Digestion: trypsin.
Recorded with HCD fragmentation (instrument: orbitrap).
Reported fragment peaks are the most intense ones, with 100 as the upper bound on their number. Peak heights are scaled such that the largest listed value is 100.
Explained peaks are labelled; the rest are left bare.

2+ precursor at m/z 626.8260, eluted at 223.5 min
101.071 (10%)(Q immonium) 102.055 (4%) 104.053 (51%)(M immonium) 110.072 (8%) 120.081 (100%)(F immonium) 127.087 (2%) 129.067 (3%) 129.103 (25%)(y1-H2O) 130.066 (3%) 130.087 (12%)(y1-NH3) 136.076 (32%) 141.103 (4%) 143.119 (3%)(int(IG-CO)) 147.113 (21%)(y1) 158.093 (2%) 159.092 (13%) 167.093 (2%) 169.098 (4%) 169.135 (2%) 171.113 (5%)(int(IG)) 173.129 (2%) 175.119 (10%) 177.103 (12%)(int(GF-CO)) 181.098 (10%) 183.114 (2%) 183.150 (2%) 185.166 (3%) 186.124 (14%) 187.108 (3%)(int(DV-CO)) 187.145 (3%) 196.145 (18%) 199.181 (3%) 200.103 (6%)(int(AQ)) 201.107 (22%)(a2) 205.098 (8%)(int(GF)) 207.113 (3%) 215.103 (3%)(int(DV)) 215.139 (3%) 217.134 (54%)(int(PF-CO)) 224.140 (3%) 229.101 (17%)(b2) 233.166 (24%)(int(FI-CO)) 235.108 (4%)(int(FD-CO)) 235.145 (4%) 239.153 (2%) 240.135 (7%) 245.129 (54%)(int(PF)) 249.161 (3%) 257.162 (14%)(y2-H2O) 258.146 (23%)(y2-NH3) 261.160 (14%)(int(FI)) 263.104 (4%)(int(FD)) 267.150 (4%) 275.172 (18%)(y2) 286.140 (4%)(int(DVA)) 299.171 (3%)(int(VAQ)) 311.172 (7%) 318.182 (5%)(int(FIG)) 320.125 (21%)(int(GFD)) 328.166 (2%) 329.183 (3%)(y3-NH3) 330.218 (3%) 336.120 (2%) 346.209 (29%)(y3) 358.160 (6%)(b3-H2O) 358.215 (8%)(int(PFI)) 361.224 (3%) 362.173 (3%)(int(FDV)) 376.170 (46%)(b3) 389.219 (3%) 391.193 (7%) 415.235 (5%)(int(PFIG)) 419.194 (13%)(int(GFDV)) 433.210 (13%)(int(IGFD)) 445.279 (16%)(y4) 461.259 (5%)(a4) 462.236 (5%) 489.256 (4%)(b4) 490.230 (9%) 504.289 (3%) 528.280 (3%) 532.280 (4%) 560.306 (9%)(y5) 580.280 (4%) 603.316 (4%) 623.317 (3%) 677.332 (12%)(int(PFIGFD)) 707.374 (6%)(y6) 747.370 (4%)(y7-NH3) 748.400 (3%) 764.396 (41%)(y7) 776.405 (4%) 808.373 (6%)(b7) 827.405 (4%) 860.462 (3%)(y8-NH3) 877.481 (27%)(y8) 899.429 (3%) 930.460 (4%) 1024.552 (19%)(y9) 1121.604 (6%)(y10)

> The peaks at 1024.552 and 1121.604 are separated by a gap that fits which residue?
They sit 97.052 apart, and that matches proline (P) (residue mass 97.053).

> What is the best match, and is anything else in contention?
MPFIGFDVAQK
Certainty: 99%

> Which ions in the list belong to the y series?
y1, y2, y3, y4, y5, y6, y7, y8, y9 and y10.